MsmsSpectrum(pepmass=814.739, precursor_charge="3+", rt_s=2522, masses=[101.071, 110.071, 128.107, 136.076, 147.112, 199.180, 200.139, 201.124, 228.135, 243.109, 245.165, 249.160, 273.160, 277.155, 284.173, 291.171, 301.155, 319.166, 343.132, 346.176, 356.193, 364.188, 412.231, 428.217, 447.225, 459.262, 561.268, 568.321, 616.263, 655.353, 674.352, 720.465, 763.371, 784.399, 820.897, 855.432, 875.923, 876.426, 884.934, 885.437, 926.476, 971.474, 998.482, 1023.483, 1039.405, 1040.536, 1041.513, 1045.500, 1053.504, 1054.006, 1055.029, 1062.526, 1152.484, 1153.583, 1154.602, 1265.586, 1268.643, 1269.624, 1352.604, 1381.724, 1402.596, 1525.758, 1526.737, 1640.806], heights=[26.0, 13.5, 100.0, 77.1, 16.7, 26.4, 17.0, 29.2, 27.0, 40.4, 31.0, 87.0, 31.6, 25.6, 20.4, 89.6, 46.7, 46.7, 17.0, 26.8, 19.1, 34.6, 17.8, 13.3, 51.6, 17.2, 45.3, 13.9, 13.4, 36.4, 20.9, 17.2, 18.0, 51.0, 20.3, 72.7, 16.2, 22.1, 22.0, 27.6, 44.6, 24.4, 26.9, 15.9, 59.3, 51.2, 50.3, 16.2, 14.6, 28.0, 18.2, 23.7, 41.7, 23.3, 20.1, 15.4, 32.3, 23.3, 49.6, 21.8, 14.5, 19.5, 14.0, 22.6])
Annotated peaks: 147.112: y(1) +K | 284.173: y(2) +H | 412.231: y(3) +Q | 568.321: y(5) +GV | 655.353: y(6) +S | 784.399: y(7) +E | 855.432: y(8) +A | 428.217: y(8)^2 | 926.476: y(9) +A | 1153.583: y(11) +LN | 1268.643: y(12) +D | 1381.724: y(13) +L | 1525.758: y(15) +GS | 763.371: y(15)^2 | 1640.806: y(16) +D | 820.897: y(16)^2 | 884.934: y(17)^2 +Q | 998.482: y(19)^2 +NI | 1062.526: y(20)^2 +Q | 319.166: b(2) +[Acetyl]-IY | 447.225: b(3) +Q | 561.268: b(4) +N | 674.352: b(5) +I | 1023.483: y(10)-NH3 | 875.923: y(17)-H2O^2 | 876.426: y(17)-NH3^2 | 1053.504: y(20)-H2O^2 | 1054.006: y(20)-NH3^2 | 301.155: b(2)-H2O | 128.107: a(1) | 291.171: a(2) | 200.139: internal-NI-CO | 201.124: internal-SL | 228.135: internal-NI | 243.109: internal-QN | 356.193: internal-QNI | 101.071: immonium Q | 110.071: immonium H | 136.076: immonium Y | 885.437: y(17)^2+i
Peptide: [Acetyl]-IYQNIQDGSLDLNAAESGVQHK (99%)
Formula: C104H164N30O38; Calculated mass: 2441.1823 Da; Bond coverage: 17 of 21; Source protein: Ras-related protein Rab-14 (RAB14, P61106); Position in protein: 172-193; Measured neutral mass: 2441.195 Da

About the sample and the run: Sampled organism(s): Homo sapiens. Enzyme: trypsin. These are HCD spectra.